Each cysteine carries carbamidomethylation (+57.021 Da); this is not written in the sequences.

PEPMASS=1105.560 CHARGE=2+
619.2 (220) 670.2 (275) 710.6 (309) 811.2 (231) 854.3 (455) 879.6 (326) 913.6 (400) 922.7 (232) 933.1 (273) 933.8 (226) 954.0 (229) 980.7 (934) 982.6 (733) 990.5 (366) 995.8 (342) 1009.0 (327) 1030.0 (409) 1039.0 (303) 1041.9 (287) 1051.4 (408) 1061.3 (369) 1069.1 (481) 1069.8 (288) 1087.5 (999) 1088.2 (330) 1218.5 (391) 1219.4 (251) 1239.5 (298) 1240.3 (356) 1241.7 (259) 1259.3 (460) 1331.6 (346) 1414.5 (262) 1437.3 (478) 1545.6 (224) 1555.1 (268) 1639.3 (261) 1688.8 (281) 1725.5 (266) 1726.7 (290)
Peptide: AIGFIDDM[+15.9949]INYSLANAPLQK
Certainty: 0.90
Modified residues: oxidation on M8
Formula: C99H156N24O31S
Monoisotopic mass: 2209.1089 Da
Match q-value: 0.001
Protein: enoyl-[acyl-carrier-protein] reductase (NADH) (KP509_06G038100, A0A8T2ULW4)
Observed mass: 2209.105 Da
Residues whose order the peaks leave open: I2-M8, N10-S12, L13-A14, N15-A16, P17-K20
Annotated peaks:
ion	m/z
y6	670.2
y8	854.3
y11	1218.5
y12	1331.6
y19 2+	1069.8
b16	1725.5
y11 M+1	1219.4

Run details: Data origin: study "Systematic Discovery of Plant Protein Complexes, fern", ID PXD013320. This one is from Ceratopteris richardii. The peptides result from digestion with trypsin. Recorded on Orbitrap Fusion. Fragments were measured at unit resolution, so match them within 0.5 m/z.